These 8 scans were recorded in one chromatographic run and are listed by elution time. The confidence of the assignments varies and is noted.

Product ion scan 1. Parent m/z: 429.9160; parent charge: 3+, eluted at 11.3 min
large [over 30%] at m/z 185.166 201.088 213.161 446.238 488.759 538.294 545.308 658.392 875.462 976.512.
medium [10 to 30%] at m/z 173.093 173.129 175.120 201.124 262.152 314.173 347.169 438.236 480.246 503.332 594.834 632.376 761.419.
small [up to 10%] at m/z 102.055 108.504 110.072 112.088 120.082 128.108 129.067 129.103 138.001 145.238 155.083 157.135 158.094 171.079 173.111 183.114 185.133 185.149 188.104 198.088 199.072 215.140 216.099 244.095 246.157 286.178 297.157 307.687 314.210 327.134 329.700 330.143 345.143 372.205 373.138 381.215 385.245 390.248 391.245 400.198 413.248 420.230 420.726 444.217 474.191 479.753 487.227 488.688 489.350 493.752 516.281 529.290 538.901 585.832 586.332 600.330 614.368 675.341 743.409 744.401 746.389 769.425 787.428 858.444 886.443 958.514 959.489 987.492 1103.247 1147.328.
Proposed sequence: VLVTNEELKSR
Chance of being right: 99%
Competing matches: none found
Mods: none | Calculated monoisotopic mass: 1286.7194 Da | Cleavages seen: 10 of 10 | Source protein: Hypoxanthine phosphoribosyltransferase (DEACI_1625, A0A8S0WFE5) | Residues: 8-18 | Residues the ladder does not order: none
Assignments: 185.166 is a_2; 488.759 is y_8++; 538.294 is y_9++; 213.161 is b_2; 875.462 is y_7; 976.512 is y_8; 761.419 is y_6; 438.236 is y_7++; 632.376 is y_5; 594.834 is y_10++; 175.120 is y_1; 503.332 is y_4; 480.246 is y_8-NH3++; 173.129 is int. VT-CO; 201.124 is int. VT; 262.152 is y_2; 390.248 is y_3; 529.290 is y_9-H2O++; 216.099 is int. TN; 959.489 is y_8-NH3; 479.753 is y_8-H2O++; 858.444 is y_7-NH3; 102.055 is Imm-E; 244.095 is int. NE; 345.143 is int. TNE; 586.332 is y_10-H2O++ isotope; 585.832 is y_10-H2O++; 381.215 is y_6++; 183.114 is int. VT-H2O; 743.409 is y_6-H2O; 614.368 is y_5-H2O; 373.138 is int. NEE; 314.210 is int. LVT; 198.088 is int. TN-H2O; 158.094 is y_1-NH3; 188.104 is int. TN-CO; 372.205 is y_6-H2O++; 112.088 is Imm-R-NH3; 327.134 is int. TNE-H2O; 307.687 is y_5-H2O++
Probably mixed in: AEIVVGDR/2 at m/z 429.74, with 201.088 is b_2; 314.173 is b_3; 347.169 is y_3; 446.238 is y_4; 545.308 is y_5; 658.392 is y_6

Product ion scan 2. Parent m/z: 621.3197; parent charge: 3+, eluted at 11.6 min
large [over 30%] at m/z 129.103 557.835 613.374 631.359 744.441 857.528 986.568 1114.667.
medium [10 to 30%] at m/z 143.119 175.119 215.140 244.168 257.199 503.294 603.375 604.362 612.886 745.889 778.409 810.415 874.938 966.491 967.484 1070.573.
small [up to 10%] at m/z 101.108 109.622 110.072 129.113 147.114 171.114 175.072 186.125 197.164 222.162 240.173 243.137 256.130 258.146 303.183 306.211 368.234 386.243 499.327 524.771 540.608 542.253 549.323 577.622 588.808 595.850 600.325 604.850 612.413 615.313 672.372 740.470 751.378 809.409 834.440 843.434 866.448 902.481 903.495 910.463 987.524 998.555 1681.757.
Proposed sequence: IEEM(ox)VEKAQKEVEQR
Chance of being right: 90%
Competing matches: none found
Mods: oxidation on M4 | Calculated monoisotopic mass: 1860.9251 Da | Cleavages seen: 7 of 14 | Source protein: Ribonuclease Y (rny, A0A8S0WH74) | Residues: 280-294 | Residues the ladder does not order: V5-K7, A8-E13
Assignments: 810.415 is y_13++; 175.119 is y_1; 874.938 is y_14++; 745.889 is y_12++; 215.140 is a_2; 778.409 is y_13-CH4SO++; 672.372 is y_11++; 243.137 is b_2; 303.183 is y_2; 101.108 is Imm-K; 987.524 is y_8; 129.113 is Imm-R; 540.608 is y_13+++; 615.313 is parent-H2O+++
Probably mixed in: KKELLQSLQR/2 at m/z 621.88, with 257.199 is b_2; 386.243 is b_3; 499.327 is b_4; 503.294 is y_4; 612.413 is b_5; 631.359 is y_5; 740.470 is b_6; 744.441 is y_6; 857.528 is y_7; 986.568 is y_8; 1114.667 is y_9

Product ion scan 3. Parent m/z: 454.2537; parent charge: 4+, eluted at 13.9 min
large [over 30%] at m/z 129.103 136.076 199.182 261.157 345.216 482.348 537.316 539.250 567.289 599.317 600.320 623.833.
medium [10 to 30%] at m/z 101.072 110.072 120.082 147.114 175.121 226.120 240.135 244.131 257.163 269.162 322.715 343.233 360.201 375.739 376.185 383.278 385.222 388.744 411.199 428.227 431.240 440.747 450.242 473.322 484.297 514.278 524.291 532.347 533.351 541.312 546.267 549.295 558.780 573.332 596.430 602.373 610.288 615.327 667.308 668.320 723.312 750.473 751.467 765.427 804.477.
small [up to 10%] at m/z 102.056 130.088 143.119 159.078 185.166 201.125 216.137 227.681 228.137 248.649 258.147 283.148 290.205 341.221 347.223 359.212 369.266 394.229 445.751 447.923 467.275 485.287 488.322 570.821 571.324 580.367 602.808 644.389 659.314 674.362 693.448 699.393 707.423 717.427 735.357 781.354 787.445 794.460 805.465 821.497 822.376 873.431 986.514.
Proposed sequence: LVRNPHYFLKDAQGR
Chance of being right: 99%
Competing matches: none found
Mods: none | Calculated monoisotopic mass: 1812.9747 Da | Cleavages seen: 10 of 14 | Source protein: Heme-binding protein A (DEACI_2838, A0A8S0Y3K4) | Residues: 242-256 | Residues the ladder does not order: L1-R3, N4-P5, Q13-G14
Assignments: 136.076 is Imm-Y; 431.240 is y_4; 546.267 is y_5; 110.072 is Imm-H; 175.121 is y_1; 101.072 is Imm-Q; 120.082 is Imm-F; 440.747 is b_7++; 514.278 is b_8++; 385.222 is y_7-H2O++; 360.201 is y_3; 549.295 is y_9++; 185.166 is a_2; 580.367 is b_5; 674.362 is y_6; 787.445 is y_7; 359.212 is b_6++; 369.266 is b_3; 717.427 is b_6; 571.324 is b_9++ isotope; 394.229 is y_7++; 570.821 is b_9++
Probably mixed in: LIRVPNGAYDNK/3 at m/z 453.92, with 147.114 is y_1; 261.157 is y_2; 376.185 is y_3; 383.278 is b_3; 482.348 is b_4; 539.250 is y_4; 610.288 is y_5; 667.308 is y_6; 693.448 is b_6; 750.473 is b_7; 781.354 is y_7

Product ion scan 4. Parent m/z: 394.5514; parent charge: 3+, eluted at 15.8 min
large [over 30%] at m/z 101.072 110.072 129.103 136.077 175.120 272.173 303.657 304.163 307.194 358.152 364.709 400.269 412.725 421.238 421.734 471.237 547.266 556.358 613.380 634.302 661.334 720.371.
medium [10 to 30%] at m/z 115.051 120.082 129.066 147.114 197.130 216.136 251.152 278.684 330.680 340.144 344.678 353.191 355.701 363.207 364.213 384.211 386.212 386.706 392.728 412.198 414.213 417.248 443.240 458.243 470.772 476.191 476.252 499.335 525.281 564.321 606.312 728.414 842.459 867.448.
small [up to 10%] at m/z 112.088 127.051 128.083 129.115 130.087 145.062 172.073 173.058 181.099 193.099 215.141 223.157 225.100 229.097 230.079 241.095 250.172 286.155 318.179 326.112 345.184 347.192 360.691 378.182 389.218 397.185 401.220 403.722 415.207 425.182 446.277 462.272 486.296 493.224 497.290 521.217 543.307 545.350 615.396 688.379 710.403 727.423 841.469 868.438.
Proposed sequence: VSKFPFSANGK
Chance of being right: 90%
Competing matches: none found
Mods: none | Calculated monoisotopic mass: 1180.6241 Da | Cleavages seen: 6 of 10 | Source protein: Dihydrolipoyl dehydrogenase (DEACI_0206, A0A8S0Y4F7) | Residues: 430-440 | Residues the ladder does not order: V1-K3, P5-F6, N9-G10
Assignments: 129.103 is y_1-H2O; 720.371 is y_7; 120.082 is Imm-F; 867.448 is y_8; 147.114 is y_1; 476.252 is y_5; 458.243 is y_5-H2O; 389.218 is y_4; 688.379 is b_6-H2O; 462.272 is b_4; 130.087 is y_1-NH3; 345.184 is b_6-NH3++; 360.691 is y_7++; 318.179 is y_3
Probably mixed in: GYHLYVGGNGGVKPR/4 at m/z 394.21, with 175.120 is y_1; 272.173 is y_2; 358.152 is b_3; 400.269 is y_3; 471.237 is b_4; 556.358 is y_5; 613.380 is y_6; 634.302 is b_5; 727.423 is y_7; 841.469 is y_9

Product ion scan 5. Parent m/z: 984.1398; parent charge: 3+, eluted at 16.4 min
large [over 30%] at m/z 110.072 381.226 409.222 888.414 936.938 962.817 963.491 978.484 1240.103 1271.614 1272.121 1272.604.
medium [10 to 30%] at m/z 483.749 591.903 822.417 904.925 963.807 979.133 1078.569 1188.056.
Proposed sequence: SLAHPASVDSIPSSGNQEDHVSM(ox)GTIAAR
Chance of being right: 60%
Competing matches: none of these 40%
Assignments: 1272.121 is y_25++ isotope; 409.222 is b_4; 936.938 is y_18++; 962.817 is parent-CH4SO+++; 110.072 is Imm-H; 1271.614 is y_25++; 381.226 is a_4; 888.414 is y_17++; 978.484 is parent-NH3+++; 1078.569 is b_11; 822.417 is y_8

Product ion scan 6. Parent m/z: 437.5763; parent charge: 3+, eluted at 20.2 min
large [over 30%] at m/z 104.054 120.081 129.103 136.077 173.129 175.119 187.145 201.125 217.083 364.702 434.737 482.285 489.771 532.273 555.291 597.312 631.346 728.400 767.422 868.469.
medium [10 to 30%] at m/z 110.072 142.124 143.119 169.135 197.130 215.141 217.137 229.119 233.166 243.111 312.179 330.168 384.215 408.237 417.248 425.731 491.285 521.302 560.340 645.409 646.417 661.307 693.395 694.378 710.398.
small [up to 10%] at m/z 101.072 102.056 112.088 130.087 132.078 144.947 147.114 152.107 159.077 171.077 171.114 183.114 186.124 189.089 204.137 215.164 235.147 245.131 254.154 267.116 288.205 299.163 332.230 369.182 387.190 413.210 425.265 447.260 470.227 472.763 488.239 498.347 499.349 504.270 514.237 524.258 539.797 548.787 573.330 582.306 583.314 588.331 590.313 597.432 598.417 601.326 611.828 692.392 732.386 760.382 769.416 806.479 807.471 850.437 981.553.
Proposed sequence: ITDLTGIDGIHR
Chance of being right: 99%
Competing matches: none found
Mods: none | Calculated monoisotopic mass: 1309.6990 Da | Cleavages seen: 10 of 11 | Source protein: Acetolactate synthase small subunit (DEACI_2361, A0A8S0WP53) | Residues: 73-84 | Residues the ladder does not order: I1-T2
Assignments: 767.422 is y_7; 868.469 is y_8; 597.312 is y_5; 482.285 is y_4; 187.145 is a_2; 175.119 is y_1; 434.737 is y_8++; 215.141 is b_2; 330.168 is b_3; 312.179 is y_2; 710.398 is y_6; 197.130 is b_2-H2O; 110.072 is Imm-H; 384.215 is y_7++; 408.237 is y_3-NH3; 425.731 is y_8-H2O++; 491.285 is y_9++; 299.163 is y_5++; 981.553 is y_9; 387.190 is int. DLTG; 425.265 is y_3; 601.326 is b_6; 573.330 is a_6; 583.314 is b_6-H2O; 539.797 is y_10-H2O++; 112.088 is Imm-R-NH3; 692.392 is y_6-H2O; 548.787 is y_10++; 590.313 is y_11-H2O++
Probably mixed in: FPVDELR/2 at m/z 438.24, with 245.131 is b_2; 288.205 is y_2; 417.248 is y_3; 532.273 is y_4; 631.346 is y_5; 728.400 is y_6

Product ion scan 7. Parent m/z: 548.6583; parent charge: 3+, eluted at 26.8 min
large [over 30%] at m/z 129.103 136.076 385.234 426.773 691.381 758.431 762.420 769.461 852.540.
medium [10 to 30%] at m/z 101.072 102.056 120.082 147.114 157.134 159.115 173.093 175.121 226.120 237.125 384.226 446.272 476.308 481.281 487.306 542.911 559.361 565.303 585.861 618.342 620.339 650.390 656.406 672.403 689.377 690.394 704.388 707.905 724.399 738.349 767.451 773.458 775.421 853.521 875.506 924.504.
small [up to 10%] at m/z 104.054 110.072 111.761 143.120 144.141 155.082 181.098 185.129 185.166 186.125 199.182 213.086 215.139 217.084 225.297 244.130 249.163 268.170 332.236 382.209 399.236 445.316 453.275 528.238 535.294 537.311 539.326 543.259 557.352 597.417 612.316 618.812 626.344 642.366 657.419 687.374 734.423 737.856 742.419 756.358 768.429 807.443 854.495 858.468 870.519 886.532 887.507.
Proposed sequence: KGTGYLAAIPGINVAAK
Chance of being right: 99%
Competing matches: none found
Mods: none | Calculated monoisotopic mass: 1642.9406 Da | Cleavages seen: 8 of 16 | Source protein: Penicillin binding protein transpeptidase domain (DEACI_2550, A0A8S0X5R9) | Residues: 489-505 | Residues the ladder does not order: T3-L6, G11-A16
Assignments: 769.461 is y_8; 385.234 is y_8++; 762.420 is b_8; 129.103 is y_1-H2O; 691.381 is b_7; 136.076 is Imm-Y; 758.431 is y_16++; 672.403 is y_7; 875.506 is b_9; 147.114 is y_1; 481.281 is int. PGINV; 384.226 is int. GINV; 620.339 is b_6; 734.423 is a_8; 382.209 is int. PGIN; 186.125 is b_2; 858.468 is b_9-NH3

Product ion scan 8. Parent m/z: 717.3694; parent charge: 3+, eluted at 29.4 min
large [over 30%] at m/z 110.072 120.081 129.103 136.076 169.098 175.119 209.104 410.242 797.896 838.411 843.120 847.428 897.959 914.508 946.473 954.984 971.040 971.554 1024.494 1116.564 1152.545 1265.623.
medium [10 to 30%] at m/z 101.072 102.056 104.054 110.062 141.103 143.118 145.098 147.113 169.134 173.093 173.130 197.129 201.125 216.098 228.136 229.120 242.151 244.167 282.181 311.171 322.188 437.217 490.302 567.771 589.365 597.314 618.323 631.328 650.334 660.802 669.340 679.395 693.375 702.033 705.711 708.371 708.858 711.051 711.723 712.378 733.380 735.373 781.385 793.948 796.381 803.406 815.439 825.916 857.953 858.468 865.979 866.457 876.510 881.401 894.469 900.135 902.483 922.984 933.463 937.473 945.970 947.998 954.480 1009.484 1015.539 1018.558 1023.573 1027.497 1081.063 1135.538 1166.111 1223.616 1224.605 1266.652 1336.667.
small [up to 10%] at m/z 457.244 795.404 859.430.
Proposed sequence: AGINTVEELTLKTEEDM(ox)IK
Chance of being right: 99%
Competing matches: none found
Mods: oxidation on M17 | Calculated monoisotopic mass: 2149.0824 Da | Cleavages seen: 10 of 18 | Source protein: DNA-directed RNA polymerase subunit alpha (rpoA, A0A8S0W1Z5) | Residues: 269-287 | Residues the ladder does not order: A1-I3, E8-L9, T10-L11, T13-M17
Assignments: 838.411 is y_14-H2O++; 129.103 is y_1-H2O; 954.984 is y_16++; 797.896 is y_13++; 946.473 is y_16-NH3++; 847.428 is y_14++; 897.959 is y_15++; 147.113 is y_1; 881.401 is y_7; 815.439 is y_14-CH4SO++; 1009.484 is y_8; 922.984 is y_16-CH4SO++; 242.151 is b_3; 945.970 is b_17++; 101.072 is a_2; 102.056 is Imm-E; 1223.616 is y_10; 104.054 is Imm-M; 796.381 is b_8-H2O; 733.380 is y_12++; 457.244 is b_5

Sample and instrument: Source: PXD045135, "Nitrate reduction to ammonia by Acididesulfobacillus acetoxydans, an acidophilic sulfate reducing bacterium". The sample originates from Acididesulfobacillus acetoxydans. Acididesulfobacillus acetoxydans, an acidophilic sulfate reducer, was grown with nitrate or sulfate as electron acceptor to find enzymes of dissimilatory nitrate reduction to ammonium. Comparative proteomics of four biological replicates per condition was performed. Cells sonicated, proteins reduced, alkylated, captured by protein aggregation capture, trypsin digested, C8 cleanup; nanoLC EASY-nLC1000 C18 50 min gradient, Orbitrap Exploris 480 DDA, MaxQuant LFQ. Recorded for this sample: strain: DSM 29876; material: cells; medium: anoxic basal medium with glycerol and yeast extract; time: mid-exponential phase; treatment: nitrate as electron acceptor (20 mM nitrate). Proteins were proteolysed with trypsin. Setup: Orbitrap Exploris 480, HCD.